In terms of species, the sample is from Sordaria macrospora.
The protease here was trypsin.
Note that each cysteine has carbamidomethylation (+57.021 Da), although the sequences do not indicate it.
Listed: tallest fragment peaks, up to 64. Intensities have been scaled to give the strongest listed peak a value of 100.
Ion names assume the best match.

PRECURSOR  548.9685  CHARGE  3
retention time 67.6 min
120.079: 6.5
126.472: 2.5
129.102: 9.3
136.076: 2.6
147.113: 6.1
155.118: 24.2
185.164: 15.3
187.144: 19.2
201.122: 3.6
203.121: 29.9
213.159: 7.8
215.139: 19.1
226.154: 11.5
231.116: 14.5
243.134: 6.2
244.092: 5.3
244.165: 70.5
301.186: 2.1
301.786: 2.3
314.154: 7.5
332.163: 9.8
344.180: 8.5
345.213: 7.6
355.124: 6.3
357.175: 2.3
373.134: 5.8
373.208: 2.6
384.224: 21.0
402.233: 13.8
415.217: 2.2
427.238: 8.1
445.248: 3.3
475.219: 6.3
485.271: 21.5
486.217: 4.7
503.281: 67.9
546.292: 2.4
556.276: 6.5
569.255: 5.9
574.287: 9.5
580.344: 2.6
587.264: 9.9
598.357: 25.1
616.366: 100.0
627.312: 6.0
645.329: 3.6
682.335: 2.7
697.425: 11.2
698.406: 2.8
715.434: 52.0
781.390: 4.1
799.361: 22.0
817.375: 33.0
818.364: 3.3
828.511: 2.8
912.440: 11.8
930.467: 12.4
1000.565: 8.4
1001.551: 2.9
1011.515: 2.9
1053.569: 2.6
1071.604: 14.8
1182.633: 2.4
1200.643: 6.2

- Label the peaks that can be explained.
  y1 at 147.113, y2 at 244.165, y3 at 345.213, y4 at 402.233, y5 at 503.281, y6 at 616.366, y7 at 715.434, y8 at 828.511, y10 at 1000.565, y11 at 1071.604, y12 at 1200.643, b2 at 231.116, b3 at 332.163, b4 at 445.248, b5 at 574.287, b6 at 645.329, b8 at 817.375, b9 at 930.467, y1-H2O at 129.102, y2-H2O at 226.154, y4-H2O at 384.224, y5-H2O at 485.271, y6-H2O at 598.357, y7-H2O at 697.425, y7-NH3 at 698.406, y12-H2O at 1182.633, b3-H2O at 314.154, b4-H2O at 427.238, b5-H2O at 556.276, b6-H2O at 627.312, b8-H2O at 799.361, b9-H2O at 912.440, b10-H2O at 1011.515, a2 at 203.121, a5 at 546.292, internal-IV-CO at 185.164, internal-TL-CO at 187.144, internal-IV at 213.159, internal-TL at 215.139, internal-LE at 243.134, internal-AGD at 244.092, internal-TLE at 344.180, internal-AGDI at 357.175, internal-EAGD at 373.134, internal-LTGT at 373.208, internal-TLEA at 415.217, internal-MTLE at 475.219

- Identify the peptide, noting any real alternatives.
  VMTLEAGDIVLTGTPK - secure

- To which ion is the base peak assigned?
  The ion y6 gives the peak at m/z 616.366; it corresponds to the last 6 residues (LTGTPK), charge 1+.

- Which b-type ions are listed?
  b2, b3, b4, b5, b6, b8 and b9.

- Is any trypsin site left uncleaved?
  There are none.